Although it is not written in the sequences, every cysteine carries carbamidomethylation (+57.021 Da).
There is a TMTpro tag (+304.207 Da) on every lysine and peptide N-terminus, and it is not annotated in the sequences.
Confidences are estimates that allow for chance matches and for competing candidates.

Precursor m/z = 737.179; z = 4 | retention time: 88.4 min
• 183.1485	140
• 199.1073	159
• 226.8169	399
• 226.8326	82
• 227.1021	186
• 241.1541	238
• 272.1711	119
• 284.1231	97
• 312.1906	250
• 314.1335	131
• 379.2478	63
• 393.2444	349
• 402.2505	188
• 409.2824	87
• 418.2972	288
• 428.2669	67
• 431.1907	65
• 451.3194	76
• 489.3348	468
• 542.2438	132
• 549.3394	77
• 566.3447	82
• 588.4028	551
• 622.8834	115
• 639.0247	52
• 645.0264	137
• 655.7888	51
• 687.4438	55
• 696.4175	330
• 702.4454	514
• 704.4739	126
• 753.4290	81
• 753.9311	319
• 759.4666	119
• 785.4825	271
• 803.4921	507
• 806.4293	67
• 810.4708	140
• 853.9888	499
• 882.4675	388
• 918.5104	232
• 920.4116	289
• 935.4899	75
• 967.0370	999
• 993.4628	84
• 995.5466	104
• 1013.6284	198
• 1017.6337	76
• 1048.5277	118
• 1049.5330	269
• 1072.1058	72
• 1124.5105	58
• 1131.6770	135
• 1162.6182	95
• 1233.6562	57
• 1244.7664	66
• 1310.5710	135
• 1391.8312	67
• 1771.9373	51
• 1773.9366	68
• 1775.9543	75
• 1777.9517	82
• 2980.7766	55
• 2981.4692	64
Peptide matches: {"LAVNTPIPESLDFLNAELPKR": 0.99}
Modifications: only the fixed ones; Elemental formula: C122[13C]14H223N29[15N]4O38; Share of listed intensity explained: 62%; Bond coverage: 16 of 20; Protein: Metallopeptidase (Bd3547, Q6MHJ4); Organism: Bdellovibrio bacteriovorus; Precursor neutral mass: 2944.687 Da; Order not shown by the fragments: P6-I7, A16-E17, P19-R21
Fragment annotation:
199.1073  internal-TP
227.1021  internal-PE
312.1906  internal-TPI
314.1335  internal-PES
409.2824  y4++
418.2972  b1
489.3348  b2
542.2438  internal-PESLD
566.3447  y7++
588.4028  b3
622.8834  y8++
645.0264  y14+++
687.4438  y3-NH3
696.4175  y9++
702.4454  b4
704.4739  y3
753.9311  y10++
785.4825  b5-H2O
803.4921  b5
810.4708  y11++
853.9888  y12++
918.5104  y13++
967.0370  y14++
1013.6284  b7
1017.6337  y6
1072.1058  y16++
1131.6770  y7
1244.7664  y8
1391.8312  y9
Probably mixed in: IMFGEILPGEFVGEMGHFNHEPR/4 at m/z 737.62, with y2 272.1711, b2 549.3394, b4 753.4290, b5 882.4675, y8 993.4628, b6 995.5466, y11 1310.5710

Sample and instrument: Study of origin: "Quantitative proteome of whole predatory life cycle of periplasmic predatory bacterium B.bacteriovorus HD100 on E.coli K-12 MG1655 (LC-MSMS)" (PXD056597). The biological source of the sample is Bdellovibrio bacteriovorus HD100. Experimental condition: strain: HD100 and K-12 MG1655; material: cell pellet; genotype: wild type; medium: Ca/HEPES buffer. Digestion was done with trypsin. The instrument in this experiment was Orbitrap Fusion Lumos.